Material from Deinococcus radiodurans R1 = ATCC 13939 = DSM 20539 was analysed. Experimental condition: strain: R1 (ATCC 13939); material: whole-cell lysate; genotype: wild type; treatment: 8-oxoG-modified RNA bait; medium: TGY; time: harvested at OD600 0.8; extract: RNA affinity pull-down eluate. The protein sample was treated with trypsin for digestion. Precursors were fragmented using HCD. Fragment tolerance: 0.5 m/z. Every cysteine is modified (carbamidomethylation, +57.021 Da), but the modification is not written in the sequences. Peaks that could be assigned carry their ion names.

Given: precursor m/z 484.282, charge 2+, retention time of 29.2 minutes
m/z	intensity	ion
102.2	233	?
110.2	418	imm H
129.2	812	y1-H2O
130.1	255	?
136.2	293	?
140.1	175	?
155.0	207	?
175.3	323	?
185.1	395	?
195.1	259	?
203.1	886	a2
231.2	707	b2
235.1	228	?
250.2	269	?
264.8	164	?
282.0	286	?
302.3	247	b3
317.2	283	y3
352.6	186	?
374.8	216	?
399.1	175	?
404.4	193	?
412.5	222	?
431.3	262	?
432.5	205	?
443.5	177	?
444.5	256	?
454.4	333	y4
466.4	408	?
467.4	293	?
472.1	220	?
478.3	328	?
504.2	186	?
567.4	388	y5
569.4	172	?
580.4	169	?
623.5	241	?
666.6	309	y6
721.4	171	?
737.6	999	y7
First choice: TEAVLHGIK
Confidence: 0.99
Chemical formula: C43H74N12O13 | Intensity explained: 43% | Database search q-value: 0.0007 | Taxon: Deinococcus radiodurans | Precursor neutral mass: 966.549 Da | Order taken from the database: T1-E2, G7-K9